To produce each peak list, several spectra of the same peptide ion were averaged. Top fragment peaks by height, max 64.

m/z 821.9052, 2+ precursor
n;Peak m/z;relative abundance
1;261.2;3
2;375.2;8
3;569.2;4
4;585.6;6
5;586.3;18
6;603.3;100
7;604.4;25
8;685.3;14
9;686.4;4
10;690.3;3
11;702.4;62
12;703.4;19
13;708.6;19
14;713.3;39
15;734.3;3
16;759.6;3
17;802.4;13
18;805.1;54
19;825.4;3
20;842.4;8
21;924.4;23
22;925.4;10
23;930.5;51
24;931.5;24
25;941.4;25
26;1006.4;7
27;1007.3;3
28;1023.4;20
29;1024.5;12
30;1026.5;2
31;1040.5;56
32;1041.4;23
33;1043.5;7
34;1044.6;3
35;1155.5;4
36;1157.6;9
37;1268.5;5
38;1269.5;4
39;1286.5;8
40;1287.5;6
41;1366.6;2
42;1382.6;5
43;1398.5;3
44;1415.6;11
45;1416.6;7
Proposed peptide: NIEENIEVVNNNNK (confidence 99%)
PTMs: none
Formula: C67H111N21O27
Calculated monoisotopic mass: 1641.7958 Da
Bond coverage: 10 of 13
Fragment annotation: y5 at 603.3, y6 at 702.4, b9 at 1040.5, y8 at 930.5, b6 at 713.3, y5 isotope at 604.4, b8 at 941.4, y8 isotope at 931.5, b8-NH3 at 924.4, b9 isotope at 1041.4, b9-NH3 at 1023.4, y12^2+ at 708.6, y6 isotope at 703.4, a6 or y6-NH3 at 685.3, b9-NH3 isotope at 1024.5, y12 at 1415.6, b8-NH3 isotope at 925.4, y10 at 1157.6, y11 at 1286.5, b7 at 842.4, y3 at 375.2, y12 isotope at 1416.6, y9 at 1043.5, y11 isotope at 1287.5, b12 at 1382.6, y12-NH3 at 1398.5, b7-NH3 at 825.4, y9 isotope at 1044.6, y2 at 261.2, y9-NH3 at 1026.5

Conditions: This one is from Plasmodium falciparum. Fragmentation: CID. Fragments were measured at unit resolution, so match them within 0.5 m/z.